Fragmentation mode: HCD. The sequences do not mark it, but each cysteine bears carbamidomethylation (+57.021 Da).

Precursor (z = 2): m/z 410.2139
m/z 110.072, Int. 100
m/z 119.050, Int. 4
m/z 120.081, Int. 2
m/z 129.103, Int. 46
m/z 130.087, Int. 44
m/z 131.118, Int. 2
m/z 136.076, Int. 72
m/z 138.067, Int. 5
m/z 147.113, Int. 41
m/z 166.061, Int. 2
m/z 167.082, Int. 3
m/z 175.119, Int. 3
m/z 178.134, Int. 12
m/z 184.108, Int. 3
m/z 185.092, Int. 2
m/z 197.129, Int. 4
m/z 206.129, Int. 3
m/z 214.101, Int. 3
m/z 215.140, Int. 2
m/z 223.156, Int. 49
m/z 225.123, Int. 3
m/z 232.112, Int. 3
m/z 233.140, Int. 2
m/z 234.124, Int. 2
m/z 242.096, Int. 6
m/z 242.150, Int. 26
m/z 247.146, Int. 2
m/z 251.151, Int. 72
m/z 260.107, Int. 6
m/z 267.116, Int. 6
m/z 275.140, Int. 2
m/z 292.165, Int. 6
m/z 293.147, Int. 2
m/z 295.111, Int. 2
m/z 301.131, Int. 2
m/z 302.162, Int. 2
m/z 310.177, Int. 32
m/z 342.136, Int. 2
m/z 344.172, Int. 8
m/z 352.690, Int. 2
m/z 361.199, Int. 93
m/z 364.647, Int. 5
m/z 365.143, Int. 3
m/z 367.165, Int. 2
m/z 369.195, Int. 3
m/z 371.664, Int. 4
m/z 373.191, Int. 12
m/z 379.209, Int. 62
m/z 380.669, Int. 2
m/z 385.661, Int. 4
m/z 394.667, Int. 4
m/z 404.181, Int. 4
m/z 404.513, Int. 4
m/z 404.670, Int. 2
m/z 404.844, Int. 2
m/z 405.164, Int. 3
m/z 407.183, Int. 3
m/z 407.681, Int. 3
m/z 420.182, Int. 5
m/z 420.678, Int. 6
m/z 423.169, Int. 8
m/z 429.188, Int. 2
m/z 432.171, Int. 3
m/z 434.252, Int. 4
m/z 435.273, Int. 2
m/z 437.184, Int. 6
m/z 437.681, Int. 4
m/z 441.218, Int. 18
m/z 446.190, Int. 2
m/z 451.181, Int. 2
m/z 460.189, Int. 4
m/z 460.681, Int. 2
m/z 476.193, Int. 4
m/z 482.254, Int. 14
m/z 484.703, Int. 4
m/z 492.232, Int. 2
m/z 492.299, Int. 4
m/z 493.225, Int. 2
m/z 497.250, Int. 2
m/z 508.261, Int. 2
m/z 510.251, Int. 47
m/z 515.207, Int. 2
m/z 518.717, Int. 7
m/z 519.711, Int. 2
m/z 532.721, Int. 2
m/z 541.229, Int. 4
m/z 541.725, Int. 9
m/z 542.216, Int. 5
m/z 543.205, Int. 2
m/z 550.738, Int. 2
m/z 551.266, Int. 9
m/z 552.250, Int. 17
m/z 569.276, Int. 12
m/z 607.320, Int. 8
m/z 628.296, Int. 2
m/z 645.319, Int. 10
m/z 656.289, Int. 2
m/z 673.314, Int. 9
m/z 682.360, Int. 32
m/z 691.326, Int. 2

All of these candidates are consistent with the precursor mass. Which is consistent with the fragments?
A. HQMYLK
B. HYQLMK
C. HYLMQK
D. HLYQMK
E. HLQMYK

It's E: HLQMYK. A count of matched b and y ions gives 3 for A, 5 for B, 4 for C, 5 for D and 9 for E.

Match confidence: very high
Fragment ions: 147.113: y1 | 310.177: y2 | 441.218: y3 | 569.276: y4 | 682.360: y5 | 251.151: b2 | 379.209: b3 | 510.251: b4 | 673.314: b5 | 129.103: y1-H2O | 130.087: y1-NH3 | 292.165: y2-H2O | 293.147: y2-NH3 | 551.266: y4-H2O | 552.250: y4-NH3 | 233.140: b2-H2O | 361.199: b3-H2O | 493.225: b4-NH3 | 656.289: b5-NH3 | 223.156: a2 | 482.254: a4 | 645.319: a5 | 232.112: internal-QM-CO | 242.150: internal-LQ | 260.107: internal-QM | 267.116: internal-MY-CO | 295.111: internal-MY | 373.191: internal-LQM | 423.169: internal-QMY | 110.072: immonium H | 136.076: immonium Y